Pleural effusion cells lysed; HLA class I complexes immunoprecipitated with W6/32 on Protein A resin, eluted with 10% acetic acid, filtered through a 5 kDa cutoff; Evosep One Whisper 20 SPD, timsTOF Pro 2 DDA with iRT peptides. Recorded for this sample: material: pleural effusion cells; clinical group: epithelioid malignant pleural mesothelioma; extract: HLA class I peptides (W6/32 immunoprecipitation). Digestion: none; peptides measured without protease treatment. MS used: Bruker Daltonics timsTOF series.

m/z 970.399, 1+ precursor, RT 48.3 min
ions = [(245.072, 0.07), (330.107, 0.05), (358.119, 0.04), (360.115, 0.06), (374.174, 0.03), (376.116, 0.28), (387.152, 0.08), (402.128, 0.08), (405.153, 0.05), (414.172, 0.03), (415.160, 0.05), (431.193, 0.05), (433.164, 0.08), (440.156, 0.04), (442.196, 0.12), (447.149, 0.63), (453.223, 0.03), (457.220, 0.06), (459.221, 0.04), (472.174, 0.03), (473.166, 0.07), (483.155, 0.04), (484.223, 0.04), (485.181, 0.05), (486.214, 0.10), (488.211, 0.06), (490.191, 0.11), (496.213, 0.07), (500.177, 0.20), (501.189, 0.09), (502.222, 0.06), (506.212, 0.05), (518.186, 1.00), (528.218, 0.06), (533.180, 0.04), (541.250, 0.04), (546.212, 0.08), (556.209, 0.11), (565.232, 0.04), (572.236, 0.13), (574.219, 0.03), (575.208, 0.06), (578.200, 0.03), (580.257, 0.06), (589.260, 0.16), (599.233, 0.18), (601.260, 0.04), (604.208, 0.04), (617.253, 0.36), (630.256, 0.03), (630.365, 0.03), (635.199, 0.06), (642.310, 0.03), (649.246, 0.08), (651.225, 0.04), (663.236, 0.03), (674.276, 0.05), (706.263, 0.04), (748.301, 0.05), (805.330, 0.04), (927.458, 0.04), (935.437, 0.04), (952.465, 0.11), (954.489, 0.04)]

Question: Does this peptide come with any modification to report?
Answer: No modification to report.

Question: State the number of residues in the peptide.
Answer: Residue count: 9.

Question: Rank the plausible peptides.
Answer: DEMAAVMGF
Probability: 0.99
Competing matches: none

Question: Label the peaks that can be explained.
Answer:
mz,ion
245.072,b2
376.116,b3
447.149,b4
453.223,y4
490.191,a5
500.177,b5-H2O
501.189,b5-H2O isotope
518.186,b5
589.260,a6
599.233,b6-H2O
617.253,b6
748.301,b7
805.330,b8

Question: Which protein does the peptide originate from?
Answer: Zinc finger matrin-type protein 2 (ZMAT2, Q96NC0), residues 181 to 189.